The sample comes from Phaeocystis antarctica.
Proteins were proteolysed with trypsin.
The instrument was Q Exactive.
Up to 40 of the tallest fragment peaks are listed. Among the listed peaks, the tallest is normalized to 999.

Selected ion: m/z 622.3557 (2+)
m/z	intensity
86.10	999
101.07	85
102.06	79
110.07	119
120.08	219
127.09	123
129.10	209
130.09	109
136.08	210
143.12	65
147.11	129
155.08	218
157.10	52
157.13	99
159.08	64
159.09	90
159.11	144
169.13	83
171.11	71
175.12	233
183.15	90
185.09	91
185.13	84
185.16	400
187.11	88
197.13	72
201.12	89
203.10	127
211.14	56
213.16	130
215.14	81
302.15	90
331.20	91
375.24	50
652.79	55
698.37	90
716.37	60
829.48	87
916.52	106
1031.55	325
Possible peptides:
  IVDSGANIVLSR, very likely, 90%
Mods: none
Elemental formula: C53H94N16O18
Monoisotopic mass: 1242.6932 Da
Error: +2.9 ppm
Matched intensity: 43%
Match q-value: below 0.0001
Protein: T-complex protein 1 subunit eta (PANT1444_LOCUS7089, A0A7S0EGC6)
Observed mass: 1242.697 Da
Residues the ladder does not order: I1-V2, G5-V9, L10-S11
Matched peaks: y1+ = 175.12 | y3+ = 375.24 | y8+ = 829.48 | y9+ = 916.52 | y10+ = 1031.55 | b2+ = 213.16 | a2+ = 185.16 | int LS = 201.12 | Imm-L/I = 86.10